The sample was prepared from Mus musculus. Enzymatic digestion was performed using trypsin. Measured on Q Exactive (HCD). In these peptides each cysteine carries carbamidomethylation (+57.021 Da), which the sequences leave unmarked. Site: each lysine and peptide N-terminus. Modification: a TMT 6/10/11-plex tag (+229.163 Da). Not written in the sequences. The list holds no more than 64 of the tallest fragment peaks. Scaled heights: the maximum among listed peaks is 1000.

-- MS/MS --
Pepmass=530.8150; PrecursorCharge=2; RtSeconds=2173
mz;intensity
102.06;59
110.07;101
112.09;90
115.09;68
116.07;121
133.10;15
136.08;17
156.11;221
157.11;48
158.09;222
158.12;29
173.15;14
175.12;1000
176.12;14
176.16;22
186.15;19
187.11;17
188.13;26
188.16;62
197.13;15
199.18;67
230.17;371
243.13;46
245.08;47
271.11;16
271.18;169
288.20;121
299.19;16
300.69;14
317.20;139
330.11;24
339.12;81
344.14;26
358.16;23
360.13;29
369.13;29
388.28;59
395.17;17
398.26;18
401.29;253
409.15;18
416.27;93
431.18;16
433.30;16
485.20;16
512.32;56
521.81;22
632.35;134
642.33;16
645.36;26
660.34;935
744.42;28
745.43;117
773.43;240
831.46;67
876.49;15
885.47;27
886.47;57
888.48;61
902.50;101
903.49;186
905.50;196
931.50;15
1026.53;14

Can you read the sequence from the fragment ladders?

The 2+ precursor ion, m/z 530.8150, has neutral mass 1059.615 Da.

y series (read from the C-terminus; start 19.018, water plus a proton):
y1 175.12: +156.10 = R
y2 288.20: +113.08 = L/I
y3 401.29: +113.09 = L/I
y5 645.36: +244.07 = a gap that could be D + E, or M(+15.99) + P
y6 744.42: +99.06 = V
Delta (MH+ - last y): 316.20 = S with the terminal +229.16

b ions in order from the N-terminus, measured from a proton (1.007):
b1 317.20: +316.19 = S with the terminal +229.16
b2 416.27: +99.07 = V
b4 660.34: +244.07 = a gap that could be D + E, or M(+15.99) + P
b5 773.43: +113.09 = L/I
Last b -> MH+ - H2O (whole peptide): 269.18 = a gap that could be L/I + R

Reading, N- to C-terminus: SV[244.07 Da]LLR (unresolved stretches are given as masses). L stands for leucine or isoleucine, which have the same mass.

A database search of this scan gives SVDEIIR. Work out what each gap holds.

244.07 = DE (calculated 244.070)
The peptide's calculated mass is 1059.613 Da.

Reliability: fairly confident
Peak labels: Imm-E 102.06, Imm-R-NH3 112.09, y1-H2O 157.11, y1-NH3 158.09, y1 175.12, cleaved tag 230.17, int. EI 243.13, int. DE 245.08, y2-NH3 271.18, y2 288.20, b1 317.20, int. VDE 344.14, int. DEI 358.16, a2 388.28, b2-H2O 398.26, y3 401.29, b2 416.27, y4-H2O 512.32, parent-H2O²⁺ 521.81, a4 632.35, b4-H2O 642.33, y5 645.36, b4 660.34, y6 744.42, a5 745.43, b5 773.43